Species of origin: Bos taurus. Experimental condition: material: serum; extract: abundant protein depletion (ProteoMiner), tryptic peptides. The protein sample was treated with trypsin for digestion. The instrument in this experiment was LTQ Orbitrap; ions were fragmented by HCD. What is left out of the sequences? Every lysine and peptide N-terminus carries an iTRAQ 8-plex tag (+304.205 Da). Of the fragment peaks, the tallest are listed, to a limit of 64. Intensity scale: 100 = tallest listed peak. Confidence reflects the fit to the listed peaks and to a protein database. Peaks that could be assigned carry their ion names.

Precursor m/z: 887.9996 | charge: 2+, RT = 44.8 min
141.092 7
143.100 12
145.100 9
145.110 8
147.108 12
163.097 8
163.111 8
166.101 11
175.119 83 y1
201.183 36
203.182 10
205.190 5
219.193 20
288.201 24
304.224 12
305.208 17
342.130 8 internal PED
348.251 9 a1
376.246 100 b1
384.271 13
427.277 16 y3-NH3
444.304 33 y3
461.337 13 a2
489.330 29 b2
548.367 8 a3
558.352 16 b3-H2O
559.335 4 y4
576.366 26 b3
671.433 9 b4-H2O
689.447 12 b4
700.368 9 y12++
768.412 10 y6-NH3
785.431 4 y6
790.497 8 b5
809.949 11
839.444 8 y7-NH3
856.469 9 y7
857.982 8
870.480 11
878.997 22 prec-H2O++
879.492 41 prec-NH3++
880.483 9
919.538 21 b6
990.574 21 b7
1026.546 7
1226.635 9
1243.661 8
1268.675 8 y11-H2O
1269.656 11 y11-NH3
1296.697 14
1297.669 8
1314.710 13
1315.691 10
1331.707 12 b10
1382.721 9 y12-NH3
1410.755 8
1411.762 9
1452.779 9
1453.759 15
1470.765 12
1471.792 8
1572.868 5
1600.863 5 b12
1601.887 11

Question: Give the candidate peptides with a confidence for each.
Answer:
- ALSLTEAPEDLRR 98%